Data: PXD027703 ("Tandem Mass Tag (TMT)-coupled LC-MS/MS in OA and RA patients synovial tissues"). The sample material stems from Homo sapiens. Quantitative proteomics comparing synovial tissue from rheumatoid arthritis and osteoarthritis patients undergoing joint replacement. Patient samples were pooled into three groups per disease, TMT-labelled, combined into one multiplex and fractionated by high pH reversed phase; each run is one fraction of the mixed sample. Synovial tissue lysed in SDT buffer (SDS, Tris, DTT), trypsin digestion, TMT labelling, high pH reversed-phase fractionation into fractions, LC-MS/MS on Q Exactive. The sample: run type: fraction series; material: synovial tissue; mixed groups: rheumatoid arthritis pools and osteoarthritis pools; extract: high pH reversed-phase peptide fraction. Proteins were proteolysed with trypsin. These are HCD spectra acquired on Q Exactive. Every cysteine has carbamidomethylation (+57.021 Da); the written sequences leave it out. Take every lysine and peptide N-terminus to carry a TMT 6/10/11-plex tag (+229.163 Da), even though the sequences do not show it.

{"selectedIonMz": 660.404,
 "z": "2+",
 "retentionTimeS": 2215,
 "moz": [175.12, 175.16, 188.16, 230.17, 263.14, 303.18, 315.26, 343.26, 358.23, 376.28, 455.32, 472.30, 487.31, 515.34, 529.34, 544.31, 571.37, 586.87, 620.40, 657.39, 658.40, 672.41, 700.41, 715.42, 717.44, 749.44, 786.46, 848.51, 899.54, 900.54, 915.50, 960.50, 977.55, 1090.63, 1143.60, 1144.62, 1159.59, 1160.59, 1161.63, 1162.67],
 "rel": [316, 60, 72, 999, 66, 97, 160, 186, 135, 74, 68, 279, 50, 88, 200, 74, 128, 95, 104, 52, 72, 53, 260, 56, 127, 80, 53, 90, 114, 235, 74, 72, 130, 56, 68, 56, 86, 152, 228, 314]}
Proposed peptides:
1. IVEEMLK | moderate
2. IEVEMLK | very low
Ions assigned under the best match: tag ion 230.17; a1 315.26; b1 343.26; y1 376.28; b3 571.37; y3 620.40; a4 672.41; b4 700.41; y4 749.44; y6 977.55